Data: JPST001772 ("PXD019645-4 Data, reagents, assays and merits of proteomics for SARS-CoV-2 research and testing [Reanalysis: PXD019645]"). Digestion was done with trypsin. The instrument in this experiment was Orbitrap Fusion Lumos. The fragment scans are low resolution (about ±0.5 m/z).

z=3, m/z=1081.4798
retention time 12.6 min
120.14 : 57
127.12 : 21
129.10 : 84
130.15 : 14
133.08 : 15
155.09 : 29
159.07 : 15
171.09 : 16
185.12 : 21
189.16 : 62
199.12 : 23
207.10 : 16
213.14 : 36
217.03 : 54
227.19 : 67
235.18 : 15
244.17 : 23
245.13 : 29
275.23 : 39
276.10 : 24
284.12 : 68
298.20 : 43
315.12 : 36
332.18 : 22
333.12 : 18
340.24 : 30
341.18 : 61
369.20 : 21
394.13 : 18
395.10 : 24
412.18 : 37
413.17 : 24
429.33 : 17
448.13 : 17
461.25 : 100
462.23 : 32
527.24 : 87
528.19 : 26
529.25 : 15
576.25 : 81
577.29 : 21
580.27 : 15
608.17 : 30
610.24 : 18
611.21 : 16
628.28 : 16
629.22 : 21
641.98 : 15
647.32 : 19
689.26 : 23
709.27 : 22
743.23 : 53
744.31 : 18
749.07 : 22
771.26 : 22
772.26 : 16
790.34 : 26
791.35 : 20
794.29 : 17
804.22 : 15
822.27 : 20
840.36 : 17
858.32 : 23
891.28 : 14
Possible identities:
1. SEPDKADPFSFEGPEIVDC[Carbamidomethyl]DGC[Carbamidomethyl]TIDWKK (confidence 90%)
Formula: C141H208N34O50S2
Bonds covered: 10 of 27
Measured neutral mass: 3241.418 Da
Stretches of unproven order: S1-E2, P3-A6, F9-D18, C19-C22
Assigned peaks:
y2 +KK 275.23
y3 +W 461.25
y4 +D 576.25
y5 +I 689.26
y6 +T 790.34
y10(2+) 641.98
b2 +SE 217.03
b6 628.28
b6(2+) 315.12
b7 +D 743.23
b8 +P 840.36
y1-H2O 129.10
b6-H2O 610.24
b8-H2O 822.27
a2 189.16
imm. F 120.14
imm. W 159.07
y3 13C 462.23
y4 13C 577.29
b7 13C 744.31